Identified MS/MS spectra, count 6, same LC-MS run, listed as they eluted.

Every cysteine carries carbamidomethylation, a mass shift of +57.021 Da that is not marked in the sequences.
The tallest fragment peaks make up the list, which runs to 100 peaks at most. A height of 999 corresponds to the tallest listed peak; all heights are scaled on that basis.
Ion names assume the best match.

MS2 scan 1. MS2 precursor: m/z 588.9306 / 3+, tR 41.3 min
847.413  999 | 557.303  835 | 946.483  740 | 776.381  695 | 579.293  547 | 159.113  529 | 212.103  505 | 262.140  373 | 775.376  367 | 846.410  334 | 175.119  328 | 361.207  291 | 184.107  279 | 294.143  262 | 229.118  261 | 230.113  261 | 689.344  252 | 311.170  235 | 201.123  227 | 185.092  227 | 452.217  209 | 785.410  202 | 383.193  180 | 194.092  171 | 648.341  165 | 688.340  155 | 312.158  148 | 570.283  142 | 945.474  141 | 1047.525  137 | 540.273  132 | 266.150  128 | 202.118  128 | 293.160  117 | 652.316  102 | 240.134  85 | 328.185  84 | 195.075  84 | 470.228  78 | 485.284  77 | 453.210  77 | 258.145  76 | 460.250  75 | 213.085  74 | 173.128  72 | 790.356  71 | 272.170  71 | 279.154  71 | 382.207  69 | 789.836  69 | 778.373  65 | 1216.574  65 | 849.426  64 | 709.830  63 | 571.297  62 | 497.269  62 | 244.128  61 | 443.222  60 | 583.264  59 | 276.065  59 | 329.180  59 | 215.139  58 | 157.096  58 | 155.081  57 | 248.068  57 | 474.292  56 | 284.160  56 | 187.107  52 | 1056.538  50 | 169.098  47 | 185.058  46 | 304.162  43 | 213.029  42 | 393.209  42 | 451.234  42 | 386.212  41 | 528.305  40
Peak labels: 159.11 a2, 169.10 b2-H2O, 175.12 y1, 187.11 b2, 272.17 y2, 386.21 y3, 393.21 y6++, 485.28 y4, 583.26 p-NH3+++, 648.34 y5, 652.32 y11++, 709.83 y12++, 785.41 y6, 789.84 y13++, 1056.54 y9, 1216.57 y10
Suggested sequence: SVCDSCGTIHYVNPR (highly likely)
Mass error: -1.1 ppm; Share of listed intensity explained: 15%; Backbone bonds with an ion: 11 of 14
Probable second peptide in the scan: QTVASMPGVER [z=2] - 230.11 b2, 304.16 y2, 329.18 b3, 460.25 y4, 557.30 y5, 688.34 y6, 775.38 y7, 846.41 y8, 945.47 y9

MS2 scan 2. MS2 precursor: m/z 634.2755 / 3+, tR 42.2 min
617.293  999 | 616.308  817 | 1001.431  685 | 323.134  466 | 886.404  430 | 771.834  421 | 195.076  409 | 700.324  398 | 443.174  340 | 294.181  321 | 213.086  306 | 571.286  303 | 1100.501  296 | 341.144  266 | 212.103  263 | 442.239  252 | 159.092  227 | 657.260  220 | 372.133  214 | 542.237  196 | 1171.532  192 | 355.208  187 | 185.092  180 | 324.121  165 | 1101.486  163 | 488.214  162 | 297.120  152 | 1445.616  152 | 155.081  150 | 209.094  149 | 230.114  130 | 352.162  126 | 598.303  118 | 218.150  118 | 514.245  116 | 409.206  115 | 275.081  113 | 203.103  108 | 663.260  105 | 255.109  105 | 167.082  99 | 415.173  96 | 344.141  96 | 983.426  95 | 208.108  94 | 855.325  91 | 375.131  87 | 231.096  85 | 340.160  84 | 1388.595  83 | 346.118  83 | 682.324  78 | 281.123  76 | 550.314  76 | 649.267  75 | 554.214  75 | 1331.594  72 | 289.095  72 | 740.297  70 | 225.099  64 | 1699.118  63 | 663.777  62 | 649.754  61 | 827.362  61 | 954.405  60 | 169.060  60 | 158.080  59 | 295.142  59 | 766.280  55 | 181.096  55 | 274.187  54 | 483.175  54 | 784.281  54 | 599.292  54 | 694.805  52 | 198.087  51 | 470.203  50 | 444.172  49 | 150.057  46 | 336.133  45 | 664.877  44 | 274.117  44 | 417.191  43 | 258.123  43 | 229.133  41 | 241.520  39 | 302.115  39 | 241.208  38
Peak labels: 159.09 imm(W), 203.10 a2, 212.10 internal PGG, 213.09 b2-H2O, 218.15 y2, 231.10 b2, 275.08 internal GGC, 289.10 internal GCA, 340.16 internal QPGG, 341.14 b3-H2O, 346.12 internal GGCA, 355.21 y3, 372.13 internal PGGC, 442.24 y4, 443.17 internal PGGCA, 542.24 y9-NH3++, 571.29 y5, 682.32 y6-H2O, 694.81 y12++, 700.32 y6, 771.83 y14++, 784.28 b8-NH3, 827.36 y15-NH3++, 886.40 y7, 983.43 y8-H2O, 1001.43 y8, 1100.50 y9, 1171.53 y10, 1388.60 y12, 1445.62 y13
Suggested sequence: ETQPGGCAVDWEESHAK (almost certain)
Mass error: -0.6 ppm; Share of listed intensity explained: 45%; Backbone bonds with an ion: 13 of 16

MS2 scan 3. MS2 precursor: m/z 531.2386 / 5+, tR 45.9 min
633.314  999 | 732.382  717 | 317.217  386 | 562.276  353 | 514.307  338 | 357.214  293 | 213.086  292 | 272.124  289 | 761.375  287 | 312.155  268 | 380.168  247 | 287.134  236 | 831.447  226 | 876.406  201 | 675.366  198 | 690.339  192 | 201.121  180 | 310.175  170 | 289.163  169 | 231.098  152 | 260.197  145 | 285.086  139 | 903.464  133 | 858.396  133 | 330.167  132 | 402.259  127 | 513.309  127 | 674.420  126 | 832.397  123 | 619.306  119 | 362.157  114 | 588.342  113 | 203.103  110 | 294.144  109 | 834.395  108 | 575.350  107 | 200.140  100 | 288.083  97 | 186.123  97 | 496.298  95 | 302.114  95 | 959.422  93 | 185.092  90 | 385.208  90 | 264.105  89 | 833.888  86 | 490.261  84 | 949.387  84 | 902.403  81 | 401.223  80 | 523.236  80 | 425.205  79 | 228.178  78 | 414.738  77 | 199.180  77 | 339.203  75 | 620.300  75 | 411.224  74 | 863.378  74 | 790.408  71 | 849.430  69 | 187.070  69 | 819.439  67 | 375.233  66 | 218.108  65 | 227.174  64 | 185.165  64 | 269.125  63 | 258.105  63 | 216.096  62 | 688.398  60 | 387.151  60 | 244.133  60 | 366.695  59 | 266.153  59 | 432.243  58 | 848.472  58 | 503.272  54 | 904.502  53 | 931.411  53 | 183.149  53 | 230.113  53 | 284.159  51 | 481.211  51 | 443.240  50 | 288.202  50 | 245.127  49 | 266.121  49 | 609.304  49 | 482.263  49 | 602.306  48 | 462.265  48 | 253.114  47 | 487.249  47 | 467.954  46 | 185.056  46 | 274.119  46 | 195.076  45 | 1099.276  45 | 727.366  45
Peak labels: 260.20 y2, 264.11 b4++, 266.12 b2, 362.16 b3-H2O, 380.17 b3, 513.31 y5-H2O, 588.34 y6, 675.37 y7, 833.89 y15++, 834.40 y15++ isotope
Suggested sequence: HQNM(+15.99)SGSDIGDDHKEYFSGEAALK (highly likely)
Mass error: +0.3 ppm; Share of listed intensity explained: 10%; Backbone bonds with an ion: 7 of 23
Probable second peptide in the scan: TGAGWYDYK [z=2] - 230.11 b3, 287.13 b4, 310.18 y2, 425.21 y3, 902.40 y7, 959.42 y8

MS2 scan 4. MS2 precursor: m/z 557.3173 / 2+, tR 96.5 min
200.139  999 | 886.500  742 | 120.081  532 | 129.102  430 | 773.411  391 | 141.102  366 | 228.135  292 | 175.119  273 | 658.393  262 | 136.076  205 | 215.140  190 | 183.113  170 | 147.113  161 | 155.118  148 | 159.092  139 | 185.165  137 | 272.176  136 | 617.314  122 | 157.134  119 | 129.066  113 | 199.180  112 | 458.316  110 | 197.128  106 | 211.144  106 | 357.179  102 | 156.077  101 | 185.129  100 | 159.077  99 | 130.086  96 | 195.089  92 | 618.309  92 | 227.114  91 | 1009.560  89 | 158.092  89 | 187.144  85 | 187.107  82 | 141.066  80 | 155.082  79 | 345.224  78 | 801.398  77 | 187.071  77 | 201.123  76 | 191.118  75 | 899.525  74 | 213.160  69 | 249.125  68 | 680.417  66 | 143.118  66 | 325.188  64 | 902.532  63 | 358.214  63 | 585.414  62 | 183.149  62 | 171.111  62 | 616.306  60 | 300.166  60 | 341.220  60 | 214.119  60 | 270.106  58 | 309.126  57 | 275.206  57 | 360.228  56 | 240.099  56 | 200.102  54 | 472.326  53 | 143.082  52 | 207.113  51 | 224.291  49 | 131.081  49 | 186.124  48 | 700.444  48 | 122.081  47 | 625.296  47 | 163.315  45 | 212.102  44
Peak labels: 158.09 y1-NH3, 175.12 y1, 200.14 a2, 228.14 b2, 341.22 b3, 345.22 y3, 458.32 y4, 658.39 y6, 773.41 y7, 886.50 y8
Suggested sequence: NILDAELGLR (almost certain)
Mass error: +1.0 ppm; Share of listed intensity explained: 33%; Backbone bonds with an ion: 6 of 9

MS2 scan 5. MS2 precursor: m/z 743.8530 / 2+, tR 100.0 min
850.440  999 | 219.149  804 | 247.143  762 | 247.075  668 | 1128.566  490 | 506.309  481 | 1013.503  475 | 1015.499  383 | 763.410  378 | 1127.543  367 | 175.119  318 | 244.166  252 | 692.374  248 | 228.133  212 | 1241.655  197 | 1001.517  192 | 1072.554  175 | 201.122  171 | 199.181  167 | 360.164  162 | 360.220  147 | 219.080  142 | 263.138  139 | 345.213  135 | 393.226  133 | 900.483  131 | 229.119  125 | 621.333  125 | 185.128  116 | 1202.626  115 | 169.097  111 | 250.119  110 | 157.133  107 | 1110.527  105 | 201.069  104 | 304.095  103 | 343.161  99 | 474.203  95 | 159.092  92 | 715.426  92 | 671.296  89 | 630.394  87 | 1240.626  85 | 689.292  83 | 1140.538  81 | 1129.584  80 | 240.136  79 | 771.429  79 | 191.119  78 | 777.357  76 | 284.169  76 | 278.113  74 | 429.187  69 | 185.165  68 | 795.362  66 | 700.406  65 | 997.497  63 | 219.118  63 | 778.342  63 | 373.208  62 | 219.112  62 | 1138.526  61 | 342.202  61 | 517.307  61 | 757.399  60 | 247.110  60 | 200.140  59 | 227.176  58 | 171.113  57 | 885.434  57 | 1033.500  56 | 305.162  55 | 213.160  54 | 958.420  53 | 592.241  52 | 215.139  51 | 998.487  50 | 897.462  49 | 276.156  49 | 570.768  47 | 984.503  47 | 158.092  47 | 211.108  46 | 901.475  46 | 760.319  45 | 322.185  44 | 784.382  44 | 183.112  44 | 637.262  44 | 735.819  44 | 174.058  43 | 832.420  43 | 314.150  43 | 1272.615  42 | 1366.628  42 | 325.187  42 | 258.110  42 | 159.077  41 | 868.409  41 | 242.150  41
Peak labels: 158.09 y1-NH3, 175.12 y1, 219.08 a2, 247.08 b2, 258.11 internal AAD, 305.16 y2-NH3, 322.19 y2, 343.16 internal DLN, 360.16 b3, 373.21 y7-H2O++, 393.23 y3, 474.20 b4, 506.31 y4, 621.33 y5, 637.26 b5, 692.37 y6, 763.41 y7, 832.42 y8-H2O, 850.44 y8, 1013.50 y9, 1110.53 y10-NH3, 1127.54 y10, 1240.63 y11
Suggested sequence: MDLNYSAADIAFR (almost certain)
Mass error: -0.5 ppm; Share of listed intensity explained: 38%; Backbone bonds with an ion: 11 of 12

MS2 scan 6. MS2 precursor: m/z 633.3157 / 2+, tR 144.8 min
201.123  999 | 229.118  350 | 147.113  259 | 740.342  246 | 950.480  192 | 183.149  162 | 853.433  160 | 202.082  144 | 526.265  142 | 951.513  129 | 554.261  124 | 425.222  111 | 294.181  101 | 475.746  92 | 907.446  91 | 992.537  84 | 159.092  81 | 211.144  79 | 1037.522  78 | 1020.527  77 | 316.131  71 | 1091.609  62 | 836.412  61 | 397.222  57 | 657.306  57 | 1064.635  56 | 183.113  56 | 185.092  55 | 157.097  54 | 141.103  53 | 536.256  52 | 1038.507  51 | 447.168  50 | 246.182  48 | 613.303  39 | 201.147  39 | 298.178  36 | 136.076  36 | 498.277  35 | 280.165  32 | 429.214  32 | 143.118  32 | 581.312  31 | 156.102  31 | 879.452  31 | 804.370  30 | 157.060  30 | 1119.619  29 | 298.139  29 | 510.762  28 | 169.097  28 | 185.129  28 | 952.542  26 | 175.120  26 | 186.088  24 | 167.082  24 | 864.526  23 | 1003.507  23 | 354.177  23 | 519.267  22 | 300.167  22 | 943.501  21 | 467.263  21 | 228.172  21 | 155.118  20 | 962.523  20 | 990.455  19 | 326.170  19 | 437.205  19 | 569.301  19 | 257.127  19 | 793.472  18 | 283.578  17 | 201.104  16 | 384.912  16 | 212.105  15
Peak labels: 147.11 y1, 157.10 internal SP-CO, 159.09 imm(W), 167.08 internal SP-H2O, 183.15 internal PL-CO, 185.09 internal SP, 201.12 a2, 211.14 internal PL, 229.12 b2, 280.17 internal LSP-H2O, 294.18 y2, 298.14 b3-H2O, 298.18 internal LSP, 316.13 internal WE, 397.22 internal PLW, 425.22 y3, 429.21 internal LWE, 447.17 internal WEM, 475.75 y7++, 519.27 y8++, 526.27 internal PLWE, 536.26 y4-H2O, 554.26 y4, 657.31 internal PLWEM, 740.34 y5, 804.37 internal PLWEMF, 836.41 y6-NH3, 853.43 y6, 950.48 y7, 1037.52 y8
Suggested sequence: DLSPLWEMFK (almost certain)
Mass error: +0.5 ppm; Share of listed intensity explained: 69%; Backbone bonds with an ion: 8 of 9

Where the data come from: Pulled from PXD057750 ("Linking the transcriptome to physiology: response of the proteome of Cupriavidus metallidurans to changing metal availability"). Taxonomy: Cupriavidus metallidurans CH34. Cupriavidus metallidurans CH34 and its plasmid-free derivative AE104 were challenged with a toxic metal mix or starved of metals with EDTA and compared with untreated controls. Label-free bottom-up proteomics measured the proteome changes after 3 hours (1.5 cell duplications), in soluble and membrane fractions. Experimental condition: medium: Tris-buffered mineral salt medium with sodium gluconate. The digesting enzyme was trypsin. Acquisition: HCD on Orbitrap Exploris 480.